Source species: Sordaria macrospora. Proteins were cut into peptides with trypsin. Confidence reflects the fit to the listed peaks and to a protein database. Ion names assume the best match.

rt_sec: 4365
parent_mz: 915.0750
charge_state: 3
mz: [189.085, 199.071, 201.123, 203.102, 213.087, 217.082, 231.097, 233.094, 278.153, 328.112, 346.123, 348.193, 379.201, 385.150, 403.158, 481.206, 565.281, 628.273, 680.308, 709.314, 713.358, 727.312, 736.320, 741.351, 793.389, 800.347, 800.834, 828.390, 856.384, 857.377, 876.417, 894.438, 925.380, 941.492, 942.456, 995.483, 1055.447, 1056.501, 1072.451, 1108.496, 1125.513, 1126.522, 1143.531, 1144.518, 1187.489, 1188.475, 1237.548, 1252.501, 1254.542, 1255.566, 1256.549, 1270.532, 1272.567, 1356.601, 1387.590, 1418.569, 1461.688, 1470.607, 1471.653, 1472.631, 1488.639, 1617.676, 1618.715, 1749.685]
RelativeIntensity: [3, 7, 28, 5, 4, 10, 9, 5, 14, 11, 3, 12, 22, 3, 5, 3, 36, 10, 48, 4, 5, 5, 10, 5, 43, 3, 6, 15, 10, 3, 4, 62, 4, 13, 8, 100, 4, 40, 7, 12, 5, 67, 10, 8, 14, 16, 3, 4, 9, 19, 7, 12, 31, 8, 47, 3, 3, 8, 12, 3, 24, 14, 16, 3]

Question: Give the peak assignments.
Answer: 278.153 (y(2) +MK), 379.201 (y(3) +T), 565.281 (y(4) +W), 680.308 (y(5) +D), 793.389 (y(6) +I), 894.438 (y(7) +T), 995.483 (y(8) +T), 1126.522 (y(9) +M), 1255.566 (y(10) +E), 1356.601 (y(11) +T), 1471.653 (y(12) +D), 736.320 (y(12)²⁺), 800.834 (y(13)²⁺ +E), 201.123 (b(2) +TV), 348.193 (b(3) +F), 713.358 (b(6) +VEH), 828.390 (b(7) +D), 1056.501 (b(9) +LD), 1143.531 (b(10) +S), 1272.567 (b(11) +E), 1387.590 (b(12) +D), 1488.639 (b(13) +T), 1617.676 (b(14) +E), 925.380 (b(16)²⁺ +MT), 876.417 (y(7)-H2O), 1108.496 (y(9)-H2O), 1237.548 (y(10)-H2O), 727.312 (y(12)-H2O²⁺), 1125.513 (b(10)-H2O), 1254.542 (b(11)-H2O), 800.347 (b(14)-H2O²⁺), 189.085 (SE-CO internal), 199.071 (SE-H2O internal), 203.102 (TT internal), 213.087 (TE-H2O internal), 217.082 (SE internal), 231.097 (TE internal), 233.094 (MT internal), 328.112 (EDT-H2O internal), 346.123 (EDT internal), 385.150 (DWT-H2O internal), 403.158 (DWT internal), 481.206 (VEHD internal)

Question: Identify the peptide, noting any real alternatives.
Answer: TVFVEHDLDSEDTEMTTIDWTMK
Assignment confidence: 0.99
Alternative assignments: n/a